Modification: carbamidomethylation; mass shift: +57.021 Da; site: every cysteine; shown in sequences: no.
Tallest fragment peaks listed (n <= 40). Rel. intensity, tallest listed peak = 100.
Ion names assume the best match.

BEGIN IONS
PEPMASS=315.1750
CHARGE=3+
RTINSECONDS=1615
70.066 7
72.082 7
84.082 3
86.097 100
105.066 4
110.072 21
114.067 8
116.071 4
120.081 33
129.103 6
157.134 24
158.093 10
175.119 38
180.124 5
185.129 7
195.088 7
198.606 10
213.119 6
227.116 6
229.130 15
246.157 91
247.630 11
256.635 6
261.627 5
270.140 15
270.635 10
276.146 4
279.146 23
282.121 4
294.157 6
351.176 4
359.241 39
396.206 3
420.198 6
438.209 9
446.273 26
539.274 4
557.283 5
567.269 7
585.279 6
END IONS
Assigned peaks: 175.119 y1 +R, 246.157 y2 +A, 359.241 y3 +L, 180.124 y3++, 294.157 b3 +GVH, 351.176 b4 +G, 438.209 b5 +S, 585.279 b6 +F, 158.093 y1-NH3, 229.130 y2-NH3, 276.146 b3-H2O, 420.198 b5-H2O, 567.269 b6-H2O, 129.103 a2, 557.283 a6, 157.134 int. LA-CO, 185.129 int. LA, 195.088 int. HG, 282.121 int. HGS, 72.082 immonium V, 86.097 immonium L/I, 110.072 immonium H, 120.081 immonium F
First choice: GVHGSFLAR
Estimated probability: 0.99
Mods: none
Molecular formula: C42H66N14O11
Monoisotopic mass: 942.5035 Da
Explained intensity: 75%
Bond coverage: 6 of 8
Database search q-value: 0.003
Protein's organism: Homo sapiens
Measured neutral mass: 942.503 Da
Order taken from the database: G1-H3

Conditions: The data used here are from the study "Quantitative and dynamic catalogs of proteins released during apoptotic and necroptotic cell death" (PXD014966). The sample was sourced from Homo sapiens. Experimental condition: treatment: vehicle (DMSO); time: 7 h; method: label-free. For digestion, trypsin was used. Fragmentation method: HCD.